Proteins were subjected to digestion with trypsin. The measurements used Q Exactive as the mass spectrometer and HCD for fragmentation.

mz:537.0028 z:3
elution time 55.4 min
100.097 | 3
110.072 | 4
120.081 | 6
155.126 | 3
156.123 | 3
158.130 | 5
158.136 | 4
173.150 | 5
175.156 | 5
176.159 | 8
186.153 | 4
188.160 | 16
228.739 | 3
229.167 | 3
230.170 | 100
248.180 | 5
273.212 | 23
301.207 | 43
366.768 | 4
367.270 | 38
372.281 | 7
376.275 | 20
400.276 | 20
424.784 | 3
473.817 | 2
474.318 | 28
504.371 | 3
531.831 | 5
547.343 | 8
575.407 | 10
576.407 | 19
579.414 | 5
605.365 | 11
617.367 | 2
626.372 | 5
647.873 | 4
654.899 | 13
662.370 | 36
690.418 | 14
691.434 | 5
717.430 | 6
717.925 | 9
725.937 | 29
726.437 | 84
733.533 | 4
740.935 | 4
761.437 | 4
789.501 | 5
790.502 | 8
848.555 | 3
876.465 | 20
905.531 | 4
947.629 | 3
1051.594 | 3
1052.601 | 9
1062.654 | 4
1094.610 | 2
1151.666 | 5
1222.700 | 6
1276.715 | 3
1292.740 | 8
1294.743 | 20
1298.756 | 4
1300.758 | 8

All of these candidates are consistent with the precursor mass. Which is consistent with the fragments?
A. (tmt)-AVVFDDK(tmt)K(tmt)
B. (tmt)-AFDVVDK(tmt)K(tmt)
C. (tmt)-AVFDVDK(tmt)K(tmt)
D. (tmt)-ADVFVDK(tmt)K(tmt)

C, that is, (tmt)-AVFDVDK(tmt)K(tmt). Matched b and y ions: 12 for A, 13 for B, 18 for C and 13 for D.

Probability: 99%
Assignments: immonium F = 120.081; tag ion = 230.170; a1 = 273.212; b1 = 301.207; y2++ = 367.270; a2 = 372.281; y1 = 376.275; b2 = 400.276; y3++ = 424.784; y4++ = 474.318; y5++ = 531.831; b3 = 547.343; y6++ = 605.365; b7++ = 617.367; y7++ = 654.899; b4 = 662.370; y2 = 733.533; b5 = 761.437; y3 = 848.555; b6 = 876.465; y4 = 947.629; y5 = 1062.654